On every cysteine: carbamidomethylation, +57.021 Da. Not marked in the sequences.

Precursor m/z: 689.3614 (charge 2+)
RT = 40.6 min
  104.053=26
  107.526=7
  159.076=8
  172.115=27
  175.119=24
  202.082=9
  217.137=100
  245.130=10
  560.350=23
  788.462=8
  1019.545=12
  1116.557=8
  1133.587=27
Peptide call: MINSGSLDGLSKR (0.90)
Modifications: none; Formula: C56H100N18O20S; Share of listed intensity explained: 85%; Bonds covered: 5 of 12; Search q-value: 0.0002; Neutral mass: 1376.708 Da; Order not fixed by the main ion series: M1-I2, S4-S6, L7-D8, G9-K12
Interpreted peaks:
y1 175.119
y5 560.350
y7 788.462
y10 1019.545
y11 1133.587
b2 245.130
y11-NH3 1116.557
a2 217.137
int(NS) 202.082
Imm-M 104.053

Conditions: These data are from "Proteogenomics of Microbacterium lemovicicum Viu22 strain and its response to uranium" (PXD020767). Sample organism: Microbacterium sp. LEw-1055. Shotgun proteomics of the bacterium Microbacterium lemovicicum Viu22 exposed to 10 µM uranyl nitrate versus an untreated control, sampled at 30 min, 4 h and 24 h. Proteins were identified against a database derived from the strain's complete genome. Sample conditions: strain: Viu22. The sample was digested using trypsin. The mass spectrometer was Q Exactive HF.